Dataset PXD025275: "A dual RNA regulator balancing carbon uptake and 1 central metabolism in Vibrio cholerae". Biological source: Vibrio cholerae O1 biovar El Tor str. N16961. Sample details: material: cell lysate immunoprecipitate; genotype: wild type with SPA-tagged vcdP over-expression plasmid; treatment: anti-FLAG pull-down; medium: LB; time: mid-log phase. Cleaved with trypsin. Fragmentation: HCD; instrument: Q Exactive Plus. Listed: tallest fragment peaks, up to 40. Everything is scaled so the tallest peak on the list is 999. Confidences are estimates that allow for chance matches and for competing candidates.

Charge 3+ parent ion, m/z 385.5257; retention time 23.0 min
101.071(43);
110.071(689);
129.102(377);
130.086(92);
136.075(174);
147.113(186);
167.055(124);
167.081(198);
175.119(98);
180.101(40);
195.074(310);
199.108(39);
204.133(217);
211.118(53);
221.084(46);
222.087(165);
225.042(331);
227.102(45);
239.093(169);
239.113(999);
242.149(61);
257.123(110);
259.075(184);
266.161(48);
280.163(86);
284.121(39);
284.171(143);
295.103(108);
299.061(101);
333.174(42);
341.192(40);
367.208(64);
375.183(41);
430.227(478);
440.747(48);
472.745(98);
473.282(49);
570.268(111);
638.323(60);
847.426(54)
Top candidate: QM(ox)LQAHPEGK - 99%
PTMs: oxidation on M2
Chemical formula: C48H79N15O16S
Error: +0.2 ppm
Bonds covered: 5 of 9
Species: Vibrio cholerae
Measured neutral mass: 1153.555 Da
Identified fragments: 101.071 -> a1, 110.071 -> imm(H), 129.102 -> y1-H2O, 130.086 -> y1-NH3, 147.113 -> y1, 204.133 -> y2, 259.075 -> b2-NH3, 284.121 -> int. PEG, 333.174 -> y3, 375.183 -> y7-NH3 2+, 430.227 -> y4, 570.268 -> b5-H2O, 638.323 -> y6